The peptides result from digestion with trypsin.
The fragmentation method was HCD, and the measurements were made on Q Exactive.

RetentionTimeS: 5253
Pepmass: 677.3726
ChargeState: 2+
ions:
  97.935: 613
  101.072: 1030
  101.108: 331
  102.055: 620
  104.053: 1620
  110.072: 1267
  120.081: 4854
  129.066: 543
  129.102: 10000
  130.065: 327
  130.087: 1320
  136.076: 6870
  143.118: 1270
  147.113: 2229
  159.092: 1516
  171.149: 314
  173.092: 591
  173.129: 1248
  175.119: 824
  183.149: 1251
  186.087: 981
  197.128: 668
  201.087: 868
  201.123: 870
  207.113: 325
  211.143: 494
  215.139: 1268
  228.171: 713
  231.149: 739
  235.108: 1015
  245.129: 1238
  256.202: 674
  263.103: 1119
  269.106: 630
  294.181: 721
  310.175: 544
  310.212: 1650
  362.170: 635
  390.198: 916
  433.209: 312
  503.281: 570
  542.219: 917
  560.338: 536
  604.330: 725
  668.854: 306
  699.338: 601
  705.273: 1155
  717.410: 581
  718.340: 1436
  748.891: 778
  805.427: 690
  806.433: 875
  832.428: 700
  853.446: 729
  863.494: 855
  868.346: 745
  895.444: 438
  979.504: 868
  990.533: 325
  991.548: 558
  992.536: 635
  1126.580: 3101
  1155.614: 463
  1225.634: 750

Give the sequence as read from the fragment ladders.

Since the precursor at m/z 677.3726 has charge 2+, its neutral mass is 1352.731 Da.

y-ion series, C-terminus onward, starting at 19.018 (water plus a proton):
y1 147.113: +128.095 = K
y? 390.198: +243.085 = perhaps D + Q, or E + N, or G + W (order unknown)
y? 503.281: +113.083 = L/I
y? 604.330: +101.049 = T
y? 717.410: +113.080 = L/I
y? 832.428: +115.018 = D
y? 979.504: +147.076 = F
y? 1126.580: +147.076 = F
y? 1225.634: +99.054 = V
Delta mass, final y ion to intact peptide (MH+): 128.10 = K

Together the steps give KVFFDLTL[gap 243.085]K, with each open stretch written as its mass. Mass does not tell L from I, so L stands for either.

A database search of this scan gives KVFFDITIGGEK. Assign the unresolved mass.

The gap of 243.085 is GGE, calculated 243.086.
Total: 1352.734 Da calculated, 1352.731 Da from the precursor.

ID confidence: almost certain
Ions assigned: {"a1": 101.108, "E immonium": 102.055, "F immonium": 120.081, "y1-H2O": 129.102, "y1-NH3": 130.087, "y1": 147.113, "b2-NH3": 211.143, "b2": 228.171, "y4": 390.198, "y5": 503.281, "y6": 604.330, "p-NH3^2+": 668.854, "y7": 717.410, "y8": 832.428, "y9": 979.504, "y10": 1126.580, "y11": 1225.634}